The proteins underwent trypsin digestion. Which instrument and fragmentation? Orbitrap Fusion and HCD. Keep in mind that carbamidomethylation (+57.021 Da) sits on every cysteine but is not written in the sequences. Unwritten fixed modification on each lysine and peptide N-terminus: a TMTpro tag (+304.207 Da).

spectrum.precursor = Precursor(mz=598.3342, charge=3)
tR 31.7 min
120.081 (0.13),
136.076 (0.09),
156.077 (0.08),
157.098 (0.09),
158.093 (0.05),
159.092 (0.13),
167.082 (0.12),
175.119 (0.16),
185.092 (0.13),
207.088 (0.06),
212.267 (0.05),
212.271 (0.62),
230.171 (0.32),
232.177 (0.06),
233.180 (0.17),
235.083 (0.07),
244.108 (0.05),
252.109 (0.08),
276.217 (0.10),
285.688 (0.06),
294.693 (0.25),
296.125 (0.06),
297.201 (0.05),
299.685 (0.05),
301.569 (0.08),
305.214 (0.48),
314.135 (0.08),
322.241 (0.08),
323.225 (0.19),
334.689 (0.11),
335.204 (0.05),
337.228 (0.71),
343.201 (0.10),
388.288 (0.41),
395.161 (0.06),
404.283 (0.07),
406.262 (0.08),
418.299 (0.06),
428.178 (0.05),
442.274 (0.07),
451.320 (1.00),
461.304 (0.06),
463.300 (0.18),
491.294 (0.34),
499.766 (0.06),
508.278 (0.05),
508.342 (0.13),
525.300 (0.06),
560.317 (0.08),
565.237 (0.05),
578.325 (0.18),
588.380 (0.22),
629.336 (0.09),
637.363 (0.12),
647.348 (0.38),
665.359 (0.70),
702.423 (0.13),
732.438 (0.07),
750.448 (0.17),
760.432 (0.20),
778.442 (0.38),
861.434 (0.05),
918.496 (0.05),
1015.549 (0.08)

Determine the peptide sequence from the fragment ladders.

The precursor is at m/z 598.3342, its charge is 3+, and its neutral mass is 1791.981 Da.

y ladder, starting at 19.018 for water plus a proton, read from the C-terminus:
y1 451.320: +432.302 = K(+304.21)
y2 588.380: +137.060 = H
y3 702.423: +114.043 = N
y5 918.496: +216.073 = a gap consistent with D + T, or E + S
y6 1015.549: +97.053 = P
MH+ - last y ion: 777.44 = an unresolved gap

b ions read from the N-terminal end; the starting point is a proton (1.007):
b1 491.294: +490.287 = W with the terminal +304.21
b2 578.325: +87.031 = S
b3 665.359: +87.034 = S
b4 778.442: +113.083 = L/I

These steps get as far as WSSLP<gap 216.073>NHK, leaving the gaps open. Any L could be I.

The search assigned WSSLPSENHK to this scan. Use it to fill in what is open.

216.073 = SE (calculated 216.075)
Whole peptide: calculated 1791.976 Da, measured 1791.981.

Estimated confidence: near certain, 99%
What each peak is: int(PS-CO) at 157.098 | immonium W at 159.092 | int(PS-H2O) at 167.082 | int(PS) at 185.092 | int(NH) at 252.109 | y2++ at 294.693 | int(PSE-H2O) at 296.125 | tag ion at 305.214 | int(PSE) at 314.135 | y3-NH3++ at 343.201 | int(PSEN) at 428.178 | y1+ at 451.320 | a1+ at 463.300 | b1+ at 491.294 | y6-NH3++ at 499.766 | y6++ at 508.278 | b2-H2O+ at 560.317 | int(PSENH) at 565.237 | b2+ at 578.325 | y2+ at 588.380 | a3+ at 637.363 | b3-H2O+ at 647.348 | b3+ at 665.359 | y3+ at 702.423 | a4+ at 750.448 | b4-H2O+ at 760.432 | b4+ at 778.442 | y5+ at 918.496 | y6+ at 1015.549